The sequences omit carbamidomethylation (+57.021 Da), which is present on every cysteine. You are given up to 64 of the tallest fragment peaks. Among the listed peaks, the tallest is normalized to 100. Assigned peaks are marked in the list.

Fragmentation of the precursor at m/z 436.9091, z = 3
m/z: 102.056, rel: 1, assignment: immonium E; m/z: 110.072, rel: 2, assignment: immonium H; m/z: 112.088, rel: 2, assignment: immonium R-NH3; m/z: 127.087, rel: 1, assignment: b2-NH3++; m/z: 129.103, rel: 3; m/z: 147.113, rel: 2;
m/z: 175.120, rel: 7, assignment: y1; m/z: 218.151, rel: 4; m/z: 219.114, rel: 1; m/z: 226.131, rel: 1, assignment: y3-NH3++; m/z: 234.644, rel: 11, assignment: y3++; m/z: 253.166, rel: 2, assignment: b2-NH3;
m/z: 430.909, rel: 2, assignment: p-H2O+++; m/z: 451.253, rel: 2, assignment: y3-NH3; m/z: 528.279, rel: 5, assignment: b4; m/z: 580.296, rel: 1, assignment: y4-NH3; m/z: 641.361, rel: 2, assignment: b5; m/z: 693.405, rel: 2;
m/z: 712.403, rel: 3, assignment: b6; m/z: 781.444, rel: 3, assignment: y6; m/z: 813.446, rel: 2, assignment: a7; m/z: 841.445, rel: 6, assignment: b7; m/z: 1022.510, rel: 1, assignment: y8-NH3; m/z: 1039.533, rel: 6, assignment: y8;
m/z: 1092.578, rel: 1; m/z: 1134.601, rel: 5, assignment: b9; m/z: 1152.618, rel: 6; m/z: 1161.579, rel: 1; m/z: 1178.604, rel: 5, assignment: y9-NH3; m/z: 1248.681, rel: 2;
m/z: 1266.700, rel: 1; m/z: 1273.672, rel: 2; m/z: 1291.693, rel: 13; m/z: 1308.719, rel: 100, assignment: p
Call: LREELAEHRR [99%]
PTMs: none
Calculated mass: 1307.7058 Da
Share of listed intensity explained: 82%
Bond coverage: 6 of 9
Organism: Enterobacter cloacae
Measured neutral mass: 1307.705 Da
Order taken from the database: L1-R2, H8-R9

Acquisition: This sample is of Enterobacter cloacae origin. Experimental condition: strain: ATCC 23355; material: cell lysate; extract: streptavidin enrichment of click-labelled proteins. The proteins were cleaved with trypsin. Spectra were acquired on Q Exactive Plus. Charge deconvolution was applied to those fragments whose charge was readable.